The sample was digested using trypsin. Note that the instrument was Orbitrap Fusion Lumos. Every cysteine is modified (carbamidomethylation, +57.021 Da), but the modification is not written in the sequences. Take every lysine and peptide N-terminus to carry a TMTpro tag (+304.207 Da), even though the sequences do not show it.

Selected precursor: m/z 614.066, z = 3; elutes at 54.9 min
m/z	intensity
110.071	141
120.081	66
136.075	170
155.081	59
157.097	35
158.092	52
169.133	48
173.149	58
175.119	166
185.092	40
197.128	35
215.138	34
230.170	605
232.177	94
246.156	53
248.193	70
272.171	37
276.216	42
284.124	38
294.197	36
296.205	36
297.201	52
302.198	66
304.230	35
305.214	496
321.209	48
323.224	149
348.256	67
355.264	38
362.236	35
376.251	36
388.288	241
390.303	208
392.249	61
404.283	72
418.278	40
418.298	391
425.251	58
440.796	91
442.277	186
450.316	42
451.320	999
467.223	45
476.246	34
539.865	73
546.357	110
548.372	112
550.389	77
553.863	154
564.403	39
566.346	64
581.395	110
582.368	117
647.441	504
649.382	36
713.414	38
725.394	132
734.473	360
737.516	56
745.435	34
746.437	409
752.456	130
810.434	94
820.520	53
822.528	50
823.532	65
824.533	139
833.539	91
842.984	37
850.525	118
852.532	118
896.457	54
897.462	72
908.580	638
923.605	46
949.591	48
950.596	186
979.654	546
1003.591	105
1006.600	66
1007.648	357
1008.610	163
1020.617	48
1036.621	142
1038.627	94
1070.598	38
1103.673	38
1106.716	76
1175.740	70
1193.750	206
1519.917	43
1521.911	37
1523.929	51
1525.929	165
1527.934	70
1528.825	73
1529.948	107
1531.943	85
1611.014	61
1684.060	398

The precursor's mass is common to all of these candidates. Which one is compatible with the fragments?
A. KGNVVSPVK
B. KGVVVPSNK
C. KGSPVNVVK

Answer: A
Matched b and y fragment ions: 12 for A, 3 for B and 4 for C.

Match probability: 99%
Peak identities:
451.320	y1
908.580	b3
979.654	a4
647.441	y3
305.214	intact tag
734.473	y4
1007.648	b4
1193.750	b6
553.863	b5 2+
833.539	y5
550.389	y2
1106.716	b5
1175.740	b6-H2O
737.516	b1
1103.673	y8